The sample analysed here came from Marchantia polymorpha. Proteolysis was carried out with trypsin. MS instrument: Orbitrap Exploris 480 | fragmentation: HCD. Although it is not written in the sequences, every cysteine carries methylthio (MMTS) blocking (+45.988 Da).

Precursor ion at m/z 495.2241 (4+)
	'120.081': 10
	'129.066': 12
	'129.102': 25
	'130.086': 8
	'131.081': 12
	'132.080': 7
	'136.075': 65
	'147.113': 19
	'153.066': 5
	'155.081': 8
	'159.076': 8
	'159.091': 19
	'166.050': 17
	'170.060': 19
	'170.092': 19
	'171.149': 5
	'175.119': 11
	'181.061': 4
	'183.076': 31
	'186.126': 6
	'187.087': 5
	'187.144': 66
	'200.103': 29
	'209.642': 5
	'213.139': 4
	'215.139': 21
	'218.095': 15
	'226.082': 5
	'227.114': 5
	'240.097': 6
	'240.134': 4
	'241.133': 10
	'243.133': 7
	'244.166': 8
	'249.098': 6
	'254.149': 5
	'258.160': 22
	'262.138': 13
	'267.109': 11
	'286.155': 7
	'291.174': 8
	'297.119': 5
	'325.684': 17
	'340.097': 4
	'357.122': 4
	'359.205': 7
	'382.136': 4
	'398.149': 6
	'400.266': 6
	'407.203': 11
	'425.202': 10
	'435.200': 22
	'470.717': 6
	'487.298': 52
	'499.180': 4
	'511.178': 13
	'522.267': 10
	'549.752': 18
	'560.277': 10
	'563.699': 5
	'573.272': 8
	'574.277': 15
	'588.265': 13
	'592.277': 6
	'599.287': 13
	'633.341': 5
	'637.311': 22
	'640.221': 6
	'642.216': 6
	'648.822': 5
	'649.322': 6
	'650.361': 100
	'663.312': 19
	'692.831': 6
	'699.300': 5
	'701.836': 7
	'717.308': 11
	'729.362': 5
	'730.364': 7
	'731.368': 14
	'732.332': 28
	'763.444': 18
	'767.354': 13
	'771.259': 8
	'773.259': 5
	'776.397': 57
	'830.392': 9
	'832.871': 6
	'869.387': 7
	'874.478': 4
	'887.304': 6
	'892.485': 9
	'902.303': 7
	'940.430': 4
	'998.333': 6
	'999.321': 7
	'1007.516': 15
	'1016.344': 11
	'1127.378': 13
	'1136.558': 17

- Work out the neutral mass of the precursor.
  1976.867 Da, from (m/z − 1.00728) × 4.

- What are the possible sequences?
  AQNMMEHEDEIYSRPK, secure

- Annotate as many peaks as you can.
  147.113 (y1) | 244.166 (y2) | 400.266 (y3) | 487.298 (y4) | 650.361 (y5) | 325.684 (y5++) | 763.444 (y6) | 892.485 (y7) | 1007.516 (y8) | 1136.558 (y9) | 637.311 (y10++) | 701.836 (y11++) | 767.354 (y12++) | 832.871 (y13++) | 200.103 (b2) | 129.102 (y1-H2O) | 130.086 (y1-NH3) | 633.341 (y5-NH3) | 874.478 (y7-H2O) | 692.831 (y11-H2O++) | 183.076 (b2-NH3) | 297.119 (b3-NH3) | 382.136 (internal-HED) | 398.149 (internal-MEH) | 407.203 (internal-YSR) | 511.178 (internal-EHED) | 136.075 (immonium Y)

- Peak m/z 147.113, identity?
  The peak at m/z 147.113 is the ion y1, which here means the last residue (K), charge 1+.

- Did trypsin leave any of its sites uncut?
  No site was missed.

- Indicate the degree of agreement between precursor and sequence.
  By calculation the m/z is 495.2253, which means an error of -2.4 ppm.